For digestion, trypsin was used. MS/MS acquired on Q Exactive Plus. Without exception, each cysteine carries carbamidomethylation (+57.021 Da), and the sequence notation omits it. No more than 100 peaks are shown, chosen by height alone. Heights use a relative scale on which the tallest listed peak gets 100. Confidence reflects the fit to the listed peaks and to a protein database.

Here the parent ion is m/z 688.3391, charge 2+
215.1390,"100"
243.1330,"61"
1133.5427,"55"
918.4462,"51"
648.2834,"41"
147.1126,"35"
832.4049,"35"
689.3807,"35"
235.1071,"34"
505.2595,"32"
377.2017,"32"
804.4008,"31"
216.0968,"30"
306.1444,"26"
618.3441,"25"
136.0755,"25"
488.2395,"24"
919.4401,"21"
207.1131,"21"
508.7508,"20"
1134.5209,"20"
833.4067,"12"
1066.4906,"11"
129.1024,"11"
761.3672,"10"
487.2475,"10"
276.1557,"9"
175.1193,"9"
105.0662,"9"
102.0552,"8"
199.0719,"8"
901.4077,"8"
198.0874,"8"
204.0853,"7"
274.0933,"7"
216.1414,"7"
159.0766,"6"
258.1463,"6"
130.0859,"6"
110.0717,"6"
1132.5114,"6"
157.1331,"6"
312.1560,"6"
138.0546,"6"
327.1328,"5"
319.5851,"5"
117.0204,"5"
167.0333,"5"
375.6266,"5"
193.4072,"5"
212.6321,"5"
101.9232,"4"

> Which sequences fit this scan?
LESQNDAIQTEK
Conf.: very strong, 99%

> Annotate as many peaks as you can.
102.06	imm. E
129.10	y1-H2O
130.09	y1-NH3
147.11	y1
198.09	internal SQ-H2O
215.14	a2
216.10	internal SQ
216.14	a2 isotope
243.13	b2
258.15	y2-H2O
276.16	y2
312.16	b3-H2O
377.20	y3
487.25	y4-H2O
488.24	y4-NH3
505.26	y4
618.34	y5
804.40	y7
918.45	y8
1133.54	y10